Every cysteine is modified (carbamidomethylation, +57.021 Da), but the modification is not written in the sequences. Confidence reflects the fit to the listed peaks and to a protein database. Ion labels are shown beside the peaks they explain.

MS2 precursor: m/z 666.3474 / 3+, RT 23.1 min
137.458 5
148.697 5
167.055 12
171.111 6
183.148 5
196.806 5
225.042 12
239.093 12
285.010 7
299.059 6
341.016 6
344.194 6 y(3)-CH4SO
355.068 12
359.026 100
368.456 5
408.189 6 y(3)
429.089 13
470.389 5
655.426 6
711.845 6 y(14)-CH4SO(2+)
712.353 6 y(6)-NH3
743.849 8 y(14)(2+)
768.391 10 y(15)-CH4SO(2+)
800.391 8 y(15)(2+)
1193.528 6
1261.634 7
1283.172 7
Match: KVAVIGYGSQGHAHALNM(ox)K
Confidence in the match: weak
Measured neutral mass: 1996.020 Da

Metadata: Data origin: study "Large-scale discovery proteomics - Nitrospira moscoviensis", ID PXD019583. The sample was taken from Nitrospira moscoviensis. Conditions of this sample: run type: fraction series; strain: M-1; genome: NZ_CP011801.1; material: cells; medium: NOB mineral salts medium with nitrite; setting: membrane bioreactor, steady state; extract: soluble protein fraction, high pH reversed-phase fractionated; fraction: high pH fraction 6. Protein cleavage by trypsin. Mass spectrometer used: Q Exactive.